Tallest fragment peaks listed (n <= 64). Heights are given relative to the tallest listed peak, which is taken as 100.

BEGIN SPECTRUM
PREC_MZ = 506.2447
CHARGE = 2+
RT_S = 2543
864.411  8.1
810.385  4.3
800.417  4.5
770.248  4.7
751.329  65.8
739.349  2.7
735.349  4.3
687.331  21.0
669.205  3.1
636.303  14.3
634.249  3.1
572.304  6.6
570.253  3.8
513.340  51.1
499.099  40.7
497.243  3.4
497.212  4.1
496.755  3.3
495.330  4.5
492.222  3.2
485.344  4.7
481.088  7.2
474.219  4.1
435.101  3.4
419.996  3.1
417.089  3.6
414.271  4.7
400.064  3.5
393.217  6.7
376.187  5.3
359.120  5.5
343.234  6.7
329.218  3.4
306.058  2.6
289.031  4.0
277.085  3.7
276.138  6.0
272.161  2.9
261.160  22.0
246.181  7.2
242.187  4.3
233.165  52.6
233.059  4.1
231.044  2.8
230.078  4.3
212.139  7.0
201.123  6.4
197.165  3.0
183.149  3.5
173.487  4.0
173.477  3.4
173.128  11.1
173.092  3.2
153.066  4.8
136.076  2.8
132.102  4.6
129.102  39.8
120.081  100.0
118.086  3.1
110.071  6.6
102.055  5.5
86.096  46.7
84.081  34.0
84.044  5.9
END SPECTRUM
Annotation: 118.086 y1, 246.181 y2, 393.217 y3, 636.303 y6, 751.329 y7, 864.411 y8, 261.160 b2, 376.187 b3, 329.218 y3-CH4SO, 572.304 y6-CH4SO, 687.331 y7-CH4SO, 800.417 y8-CH4SO, 233.165 a2, 497.243 p-H2O²⁺, 230.078 DGG internal, 276.138 M[+15.9949]K internal, 277.085 EM[+15.9949] internal, 359.120 DGGE internal, 84.044 imm(E-H2O), 84.081 imm(K-NH3), 86.096 imm(L/I), 102.055 imm(E), 120.081 imm(F)
Plausible peptides:
  FLDGGEM[+15.9949]KV (high)
Monoisotopic mass: 1010.4743 Da
Error: +0.6 ppm
Explained intensity: 60%
Cleavages seen: 6 of 8
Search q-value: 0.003
Organism: Homo sapiens
Precursor neutral mass: 1010.475 Da

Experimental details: In terms of species, the sample is from Homo sapiens. Experimental condition: run type: fraction series; strain: SK-N-MC expressing HLA-A*02:01; material: cells; health: Ewing sarcoma; treatment: interferon gamma; dose: 100 IU/mL; time: 24 h; extract: HLA class I peptides (bb7.2 immunoprecipitation); fraction: 9. No protease was added before measurement. The fragmentation method was HCD, and the measurements were made on Orbitrap Fusion.